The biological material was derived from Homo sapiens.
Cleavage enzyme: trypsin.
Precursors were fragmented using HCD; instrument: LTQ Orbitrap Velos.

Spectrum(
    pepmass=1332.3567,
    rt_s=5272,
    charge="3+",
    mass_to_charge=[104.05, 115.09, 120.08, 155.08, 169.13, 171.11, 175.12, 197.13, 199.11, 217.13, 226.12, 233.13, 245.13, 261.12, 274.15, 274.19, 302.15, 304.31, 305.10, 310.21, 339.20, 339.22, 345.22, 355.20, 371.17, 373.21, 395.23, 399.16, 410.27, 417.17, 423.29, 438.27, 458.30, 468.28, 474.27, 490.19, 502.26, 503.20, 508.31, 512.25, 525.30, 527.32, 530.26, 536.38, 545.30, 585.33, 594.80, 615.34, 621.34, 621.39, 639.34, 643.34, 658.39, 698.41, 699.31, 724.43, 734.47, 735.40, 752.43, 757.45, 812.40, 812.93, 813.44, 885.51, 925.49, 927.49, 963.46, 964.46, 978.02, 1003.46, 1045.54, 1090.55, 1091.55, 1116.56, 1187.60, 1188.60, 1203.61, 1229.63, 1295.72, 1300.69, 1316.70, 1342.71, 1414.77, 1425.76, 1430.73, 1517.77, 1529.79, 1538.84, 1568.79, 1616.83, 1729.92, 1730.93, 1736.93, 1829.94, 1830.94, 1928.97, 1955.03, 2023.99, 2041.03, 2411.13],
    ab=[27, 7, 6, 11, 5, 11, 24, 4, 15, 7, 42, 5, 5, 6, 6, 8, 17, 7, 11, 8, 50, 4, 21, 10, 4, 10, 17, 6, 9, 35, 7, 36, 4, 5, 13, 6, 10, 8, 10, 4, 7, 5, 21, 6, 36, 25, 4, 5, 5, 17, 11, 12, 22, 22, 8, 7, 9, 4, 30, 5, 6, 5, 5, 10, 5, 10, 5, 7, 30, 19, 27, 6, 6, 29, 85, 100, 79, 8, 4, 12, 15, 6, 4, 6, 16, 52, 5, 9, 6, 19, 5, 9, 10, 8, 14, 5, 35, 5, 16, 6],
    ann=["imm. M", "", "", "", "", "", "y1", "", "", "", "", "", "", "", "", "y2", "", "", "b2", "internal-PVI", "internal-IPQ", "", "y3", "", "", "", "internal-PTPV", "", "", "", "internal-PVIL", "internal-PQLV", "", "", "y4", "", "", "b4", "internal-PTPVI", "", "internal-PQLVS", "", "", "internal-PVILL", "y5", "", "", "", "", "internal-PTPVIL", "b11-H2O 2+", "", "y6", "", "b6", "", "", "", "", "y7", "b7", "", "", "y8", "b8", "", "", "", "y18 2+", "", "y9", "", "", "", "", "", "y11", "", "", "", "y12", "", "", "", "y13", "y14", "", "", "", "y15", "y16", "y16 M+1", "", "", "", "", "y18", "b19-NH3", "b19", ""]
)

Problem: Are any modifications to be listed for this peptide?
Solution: Yes; acetylation on the N-terminus and carbamidomethylation on C29.

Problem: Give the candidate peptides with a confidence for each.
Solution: (ac)-MMPTPVILLKEGTDSSQGIPQLVSNISAC(cam)QVIAEAVR, 0.99
Apparently also in the isolation window: TLSAISSSTDPTSYDGFGPFMPGFDIIPYNDLPALER [z=3] - b4 373.21, y5 585.33, y6 698.41, y7 813.44, y8 927.49, b10 963.46, y9 1090.55, y10 1187.60, y16 1829.94